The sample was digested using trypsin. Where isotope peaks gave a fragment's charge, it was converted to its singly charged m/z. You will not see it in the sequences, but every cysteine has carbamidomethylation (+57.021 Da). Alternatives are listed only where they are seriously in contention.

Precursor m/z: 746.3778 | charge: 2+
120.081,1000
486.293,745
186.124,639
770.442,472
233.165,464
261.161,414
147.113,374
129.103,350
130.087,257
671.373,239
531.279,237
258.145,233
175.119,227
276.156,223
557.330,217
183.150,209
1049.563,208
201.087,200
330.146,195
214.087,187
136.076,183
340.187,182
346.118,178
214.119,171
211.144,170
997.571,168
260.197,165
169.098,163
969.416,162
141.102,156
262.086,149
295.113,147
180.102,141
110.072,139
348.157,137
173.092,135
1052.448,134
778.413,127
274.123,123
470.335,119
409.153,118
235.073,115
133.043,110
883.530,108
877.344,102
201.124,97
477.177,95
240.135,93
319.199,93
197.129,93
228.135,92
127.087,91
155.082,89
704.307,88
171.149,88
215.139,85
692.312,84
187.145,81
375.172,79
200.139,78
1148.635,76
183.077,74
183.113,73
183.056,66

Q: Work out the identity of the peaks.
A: 120.08 [F immonium]; 129.10 [y_1-18]; 130.09 [y_1-17]; 141.10 [int AP-28]; 147.11 [y_1]; 169.10 [int AP]; 173.09 [a_2]; 183.08 [b_2-18]; 183.15 [int PI-28]; 186.12 [int VN-28]; 200.14 [int NI-28]; 201.09 [b_2]; 211.14 [int PI]; 214.12 [int VN]; 228.14 [int NI]; 258.15 [y_2-18]; 262.09 [int M(ox)N]; 276.16 [y_2]; 295.11 [int FM(ox)]; 330.15 [b_3-18]; 340.19 [int PIE]; 348.16 [b_3]; 375.17 [int M(ox)NI]; 409.15 [int FM(ox)N]; 477.18 [b_4-18]; 486.29 [y_4]; 557.33 [y_5]; 671.37 [y_6]; 704.31 [b_6-18]; 770.44 [y_7]; 883.53 [y_8]; 997.57 [y_9]

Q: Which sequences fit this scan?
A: EAFM(ox)NIVNAPIEK
Est. probability: 0.99

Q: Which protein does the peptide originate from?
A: SFRICE_006843 (SFRICE_006843, A0A2H1WHA2, Spodoptera frugiperda), residues 116 to 128.

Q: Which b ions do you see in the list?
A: b2 and b3.